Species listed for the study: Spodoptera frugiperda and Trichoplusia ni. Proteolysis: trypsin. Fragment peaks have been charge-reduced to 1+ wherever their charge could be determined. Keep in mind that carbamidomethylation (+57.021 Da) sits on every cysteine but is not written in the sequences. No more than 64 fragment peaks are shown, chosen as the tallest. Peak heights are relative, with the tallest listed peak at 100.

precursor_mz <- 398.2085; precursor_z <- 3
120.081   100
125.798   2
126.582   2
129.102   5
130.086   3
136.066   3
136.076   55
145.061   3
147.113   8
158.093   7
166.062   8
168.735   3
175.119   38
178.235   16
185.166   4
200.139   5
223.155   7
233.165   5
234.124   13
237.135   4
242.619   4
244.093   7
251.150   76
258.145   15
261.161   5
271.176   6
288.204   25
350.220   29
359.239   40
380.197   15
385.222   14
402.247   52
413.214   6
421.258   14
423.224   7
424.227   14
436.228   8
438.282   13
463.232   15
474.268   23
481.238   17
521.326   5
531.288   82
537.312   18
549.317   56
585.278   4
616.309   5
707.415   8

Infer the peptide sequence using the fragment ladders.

Neutral mass 1191.604 Da (precursor m/z 398.2085, 3+).

y ions read from the C-terminal end; the starting point is water plus a proton (19.018):
y1 175.119: +156.101 = R
y2 288.204: +113.085 = L/I
y3 402.247: +114.043 = N
y4 549.317: +147.070 = F
Spacing between the final y ion and MH+: 643.29 = unidentified residues

b ions read from the N-terminal end; the starting point is a proton (1.007):
b2 251.150: +250.143 = maybe H + L/I; order not shown
b3 380.197: +129.047 = E
b4 481.238: +101.041 = T

The complement of y 549.317 lies 163.06 from b 481.238: Y

So far the sequence reads [250.143]ETYFNLR, with masses in place of the unread parts. Mass does not tell L from I, so L stands for either.

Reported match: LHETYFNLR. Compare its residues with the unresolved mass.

LH weighs 250.143, for the gap of 250.143.
The peptide's calculated mass is 1191.604 Da.

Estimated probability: 99%
Labelled peaks:
ion	m/z
y1	175.119
y2	288.204
y3	402.247
y4	549.317
b2	251.150
b3	380.197
b4	481.238
y1-NH3	158.093
y2-NH3	271.176
y3-NH3	385.222
b4-H2O	463.232
a2	223.155
imm. F	120.081
imm. Y	136.076